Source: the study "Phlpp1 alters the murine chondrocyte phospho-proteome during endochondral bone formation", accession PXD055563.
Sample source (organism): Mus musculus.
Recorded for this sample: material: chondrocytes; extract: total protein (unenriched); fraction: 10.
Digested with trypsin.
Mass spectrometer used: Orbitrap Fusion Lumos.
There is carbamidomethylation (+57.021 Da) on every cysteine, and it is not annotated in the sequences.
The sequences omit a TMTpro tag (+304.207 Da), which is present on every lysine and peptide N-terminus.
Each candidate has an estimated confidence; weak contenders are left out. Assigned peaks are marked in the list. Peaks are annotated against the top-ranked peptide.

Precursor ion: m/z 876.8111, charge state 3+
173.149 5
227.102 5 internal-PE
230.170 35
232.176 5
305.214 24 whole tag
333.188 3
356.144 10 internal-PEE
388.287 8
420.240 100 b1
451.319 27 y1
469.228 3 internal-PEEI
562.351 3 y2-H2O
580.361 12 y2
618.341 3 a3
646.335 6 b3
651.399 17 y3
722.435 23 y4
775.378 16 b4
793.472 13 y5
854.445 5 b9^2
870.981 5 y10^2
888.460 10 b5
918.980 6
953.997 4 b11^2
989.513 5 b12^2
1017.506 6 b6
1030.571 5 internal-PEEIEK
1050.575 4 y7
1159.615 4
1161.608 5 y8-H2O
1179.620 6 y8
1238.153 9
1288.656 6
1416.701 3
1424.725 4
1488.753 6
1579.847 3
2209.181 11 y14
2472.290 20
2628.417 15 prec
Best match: DPEEIEKEEQAAAEK, very high, 99%
Mods: only the fixed ones
Precursor mass error: +0.1 ppm
Matched intensity: 75%
Cleavages seen: 13 of 14
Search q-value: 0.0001
Protein: Small ribosomal subunit protein uS2 (Rpsa, P14206)
Protein positions: 206-220
Taxon: Mus musculus
Order not fixed by the main ion series: P2-E3